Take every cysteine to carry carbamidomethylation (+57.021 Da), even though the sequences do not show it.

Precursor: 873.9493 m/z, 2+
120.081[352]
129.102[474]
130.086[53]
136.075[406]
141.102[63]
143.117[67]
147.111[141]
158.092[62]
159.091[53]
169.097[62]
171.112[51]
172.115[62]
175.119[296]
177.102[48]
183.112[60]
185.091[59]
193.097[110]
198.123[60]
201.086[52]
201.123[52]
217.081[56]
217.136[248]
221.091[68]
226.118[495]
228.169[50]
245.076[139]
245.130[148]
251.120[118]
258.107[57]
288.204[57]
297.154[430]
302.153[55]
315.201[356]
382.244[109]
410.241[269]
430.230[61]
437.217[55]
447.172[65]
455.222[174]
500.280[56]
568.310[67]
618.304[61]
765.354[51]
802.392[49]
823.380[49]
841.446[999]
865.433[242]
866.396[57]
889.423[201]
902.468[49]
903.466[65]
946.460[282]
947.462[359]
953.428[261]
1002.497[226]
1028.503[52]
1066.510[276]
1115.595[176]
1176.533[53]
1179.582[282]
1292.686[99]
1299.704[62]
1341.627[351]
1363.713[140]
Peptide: ASPQAILLSTM(ox)STDPAK (confidence 99%)
Mods: oxidation on M11
Elemental formula: C74H127N19O27S
Calculated monoisotopic mass: 1745.8870 Da
Explained intensity: 40%
Cleavages seen: 11 of 16
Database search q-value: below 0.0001
Peak labels: {"129.102": "y1-H2O", "297.154": "int. PQA", "315.201": "y3", "1179.582": "y11", "1066.510": "y10", "410.241": "int. PQAI", "953.428": "y9", "865.433": "parent-NH3(2+)", "889.423": "y9-CH4SO", "1115.595": "y11-CH4SO", "455.222": "b5", "147.111": "y1", "1363.713": "y13", "1292.686": "y12", "568.310": "b6", "618.304": "y6", "430.230": "y4", "866.396": "y8", "437.217": "b5-H2O", "130.086": "y1-NH3", "201.123": "y2-NH3", "765.354": "y7", "802.392": "y8-CH4SO"}

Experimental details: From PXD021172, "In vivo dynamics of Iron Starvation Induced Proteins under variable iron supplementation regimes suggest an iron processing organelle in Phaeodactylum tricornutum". This one is from Phaeodactylum tricornutum. The study follows the in vivo localisation of fluorescently tagged iron starvation induced proteins in the diatom Phaeodactylum tricornutum under different iron sources and iron status. A global proteomic analysis compared iron-deficient cells with iron-deficient cells exposed to the siderophore-analogue gallium-desferrichrome (Ga(III)-DFCH) to identify cellular responses to siderophores. Sample conditions: material: cells. Digestion of the proteins employed trypsin. The peptides were measured on Q Exactive Plus.